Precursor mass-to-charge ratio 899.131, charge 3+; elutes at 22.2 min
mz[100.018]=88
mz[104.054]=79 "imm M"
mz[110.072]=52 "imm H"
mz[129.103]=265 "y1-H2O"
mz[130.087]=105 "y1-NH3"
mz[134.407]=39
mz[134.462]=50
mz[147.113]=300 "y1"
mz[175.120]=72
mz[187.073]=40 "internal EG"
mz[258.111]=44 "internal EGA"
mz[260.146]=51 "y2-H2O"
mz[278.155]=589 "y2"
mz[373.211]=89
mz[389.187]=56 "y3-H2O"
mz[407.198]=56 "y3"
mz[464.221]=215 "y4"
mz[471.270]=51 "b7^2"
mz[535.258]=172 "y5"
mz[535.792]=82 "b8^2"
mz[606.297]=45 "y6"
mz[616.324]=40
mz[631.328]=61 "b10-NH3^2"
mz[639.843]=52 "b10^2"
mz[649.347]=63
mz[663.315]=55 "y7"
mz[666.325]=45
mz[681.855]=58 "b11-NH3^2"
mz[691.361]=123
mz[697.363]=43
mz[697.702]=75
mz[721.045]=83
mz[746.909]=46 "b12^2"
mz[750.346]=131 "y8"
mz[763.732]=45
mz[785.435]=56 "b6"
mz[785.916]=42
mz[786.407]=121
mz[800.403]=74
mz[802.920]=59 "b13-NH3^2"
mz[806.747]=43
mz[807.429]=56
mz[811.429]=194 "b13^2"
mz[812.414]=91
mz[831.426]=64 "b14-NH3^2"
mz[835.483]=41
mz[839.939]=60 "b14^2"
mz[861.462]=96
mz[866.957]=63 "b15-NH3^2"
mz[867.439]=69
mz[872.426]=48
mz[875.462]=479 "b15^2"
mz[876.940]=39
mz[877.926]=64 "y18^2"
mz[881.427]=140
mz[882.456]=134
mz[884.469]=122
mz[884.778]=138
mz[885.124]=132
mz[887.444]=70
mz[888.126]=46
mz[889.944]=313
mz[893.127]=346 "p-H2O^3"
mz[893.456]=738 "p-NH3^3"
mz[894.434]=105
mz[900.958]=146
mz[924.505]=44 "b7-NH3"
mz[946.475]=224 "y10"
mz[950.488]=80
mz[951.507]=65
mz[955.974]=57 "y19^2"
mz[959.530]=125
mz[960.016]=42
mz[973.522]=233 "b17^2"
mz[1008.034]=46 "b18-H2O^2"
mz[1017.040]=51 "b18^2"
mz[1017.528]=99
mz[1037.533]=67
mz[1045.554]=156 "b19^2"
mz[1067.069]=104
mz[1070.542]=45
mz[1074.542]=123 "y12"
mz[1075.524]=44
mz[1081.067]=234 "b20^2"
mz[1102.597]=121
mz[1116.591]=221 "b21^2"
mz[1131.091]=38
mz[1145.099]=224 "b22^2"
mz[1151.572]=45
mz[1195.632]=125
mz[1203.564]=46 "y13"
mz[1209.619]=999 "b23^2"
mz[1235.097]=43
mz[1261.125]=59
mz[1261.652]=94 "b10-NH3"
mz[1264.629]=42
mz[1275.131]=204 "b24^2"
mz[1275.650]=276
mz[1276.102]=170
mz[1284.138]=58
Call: ITWRVEREHATLEGAPVSGAAGEMK
How sure: 99%
Other contenders: none
Molecular formula: C116H187N35O37S; Intensity explained: 63%; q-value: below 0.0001; Taxon: Nitratidesulfovibrio vulgaris; Residues whose order the peaks leave open: I1-E6, H9-A10, T11-L12, P16-V17

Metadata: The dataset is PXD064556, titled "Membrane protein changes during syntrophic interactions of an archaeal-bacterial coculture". Species listed for the study: Nitratidesulfovibrio vulgaris str. Hildenborough and Methanococcus maripaludis S2. Sample details: material: whole cells; medium: CCMA medium, anaerobic, 37 °C; time: stationary phase. Enzymatic digestion was performed using trypsin. Fragmentation: HCD; instrument: Orbitrap Exploris 480.